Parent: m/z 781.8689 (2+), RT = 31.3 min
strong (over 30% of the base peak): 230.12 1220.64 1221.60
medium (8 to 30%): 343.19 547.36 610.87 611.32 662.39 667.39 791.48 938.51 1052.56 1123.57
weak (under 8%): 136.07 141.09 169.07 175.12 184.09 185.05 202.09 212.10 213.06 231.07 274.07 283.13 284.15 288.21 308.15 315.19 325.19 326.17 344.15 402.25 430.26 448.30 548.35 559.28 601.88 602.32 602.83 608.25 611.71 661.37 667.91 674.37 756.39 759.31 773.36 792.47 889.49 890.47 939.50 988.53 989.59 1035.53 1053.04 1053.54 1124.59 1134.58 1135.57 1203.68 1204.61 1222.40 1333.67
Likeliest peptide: NDLPANFEDVC(+57.02)LR
Estimated confidence: confident
Precursor mass error: +2.4 ppm
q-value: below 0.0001
Source protein: NADH dehydrogenase (Quinone) (Nmar_0279, A9A347)
Order not fixed by the main ion series: N1-D2
Ion assignments:
y1	175.12
a2	202.09
b2-H2O	212.10
b2	230.12
y2	288.21
a3	315.19
b3-H2O	325.19
b3-NH3	326.17
b3	343.19
y3	448.30
y4	547.36
y4 13C	548.35
y10^2+	610.87
y5	662.39
y11^2+	667.39
y6	791.48
y6 13C	792.47
y7	938.51
y7 13C	939.50
y8-NH3	1035.53
y8	1052.56
y9	1123.57
y9 13C	1124.59
y10-NH3	1203.68
y10-NH3 13C	1204.61
y10	1220.64
y10 13C	1221.60

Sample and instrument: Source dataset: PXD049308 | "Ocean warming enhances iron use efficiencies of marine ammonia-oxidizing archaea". The biological source of the sample is Nitrosopumilus maritimus SCM1. The enzyme used for digestion was trypsin. Instrument | Orbitrap Fusion. Fragments were measured at unit resolution, so match them within 0.5 m/z.